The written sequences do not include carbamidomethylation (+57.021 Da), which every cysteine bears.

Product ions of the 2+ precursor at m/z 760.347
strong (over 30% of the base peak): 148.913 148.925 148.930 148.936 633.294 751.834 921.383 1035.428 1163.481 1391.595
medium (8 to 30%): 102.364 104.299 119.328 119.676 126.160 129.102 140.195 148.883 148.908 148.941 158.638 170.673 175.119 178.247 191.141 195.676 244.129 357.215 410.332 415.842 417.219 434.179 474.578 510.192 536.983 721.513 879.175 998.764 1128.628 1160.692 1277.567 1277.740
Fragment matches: 175.119 is y1; 244.129 is b2; 357.215 is b3; 417.219 is y3; 633.294 is y5; 751.834 is parent-NH3^2; 921.383 is y7; 1035.428 is y8; 1163.481 is y9; 1391.595 is y11
Sequence: KDLQNCQSENQR
Estimated confidence: confident, 99%
Alternatives: n/a
Modified residues: only the fixed ones
Elemental formula: C58H98N22O24S
Theoretical neutral mass: 1518.6845 Da
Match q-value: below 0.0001
Precursor neutral mass: 1518.679 Da
Order taken from the database: C6-Q7, S8-E9, N10-Q11

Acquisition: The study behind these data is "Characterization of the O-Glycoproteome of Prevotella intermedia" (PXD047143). Taxon: Prevotella intermedia ATCC 25611 = DSM 20706. Sample conditions: strain: ATCC 25611. The digest was prepared with trypsin. Acquisition was done on Orbitrap Fusion Lumos.